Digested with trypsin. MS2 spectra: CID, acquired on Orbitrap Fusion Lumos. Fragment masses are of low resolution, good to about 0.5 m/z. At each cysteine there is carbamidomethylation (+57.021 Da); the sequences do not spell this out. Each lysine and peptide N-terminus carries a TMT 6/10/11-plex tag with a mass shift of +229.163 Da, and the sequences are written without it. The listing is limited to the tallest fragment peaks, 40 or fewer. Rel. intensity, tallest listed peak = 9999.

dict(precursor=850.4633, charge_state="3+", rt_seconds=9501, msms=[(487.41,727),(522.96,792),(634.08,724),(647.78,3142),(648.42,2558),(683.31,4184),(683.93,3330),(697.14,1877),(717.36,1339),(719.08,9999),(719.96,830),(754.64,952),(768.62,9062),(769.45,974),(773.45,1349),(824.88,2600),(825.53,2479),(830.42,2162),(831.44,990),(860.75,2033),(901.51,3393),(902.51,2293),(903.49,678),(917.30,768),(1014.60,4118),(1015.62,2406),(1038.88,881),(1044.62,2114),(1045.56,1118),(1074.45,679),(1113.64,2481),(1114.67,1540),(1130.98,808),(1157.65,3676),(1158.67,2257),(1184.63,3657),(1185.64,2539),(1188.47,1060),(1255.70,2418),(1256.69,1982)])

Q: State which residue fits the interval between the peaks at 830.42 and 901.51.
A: Spacing 71.09 -> alanine (A), residue mass 71.04.

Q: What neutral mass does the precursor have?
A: M = (m/z − 1.00728) × 3 = 2548.368 Da.

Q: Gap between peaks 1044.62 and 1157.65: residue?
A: That is a gap of 113.03, so it matches leucine or isoleucine (L/I) (residue mass 113.08).

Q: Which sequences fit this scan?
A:
- ELSVDEAALHAAVIAINEAIDR (0.99)

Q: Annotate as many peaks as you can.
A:
719.08 b12²⁺
768.62 b13²⁺
683.31 b11²⁺
1014.60 y9
1157.65 b9
1184.63 y11
901.51 y8
647.78 b10²⁺
824.88 b14²⁺ or y16²⁺
1185.64 y11 iso1
1113.64 y10
1255.70 y12
1015.62 y9 iso1
1158.67 b9 iso1
830.42 y7
1044.62 b8
860.75 b15²⁺
1256.69 y12 iso1
697.14 y13²⁺
1114.67 y10 iso1
773.45 b5
717.36 y6
1045.56 b8 iso1
1188.47 b21²⁺
831.44 y7 iso1
1038.88 b18²⁺
1130.98 b20²⁺
522.96 b8²⁺
917.30 b16²⁺
487.41 b7²⁺
1074.45 b19²⁺

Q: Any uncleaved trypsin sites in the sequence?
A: None were missed.

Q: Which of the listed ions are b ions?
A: b5, b7, b8, b9, b10, b11, b12, b13, b15, b16, b18, b19, b20 and b21.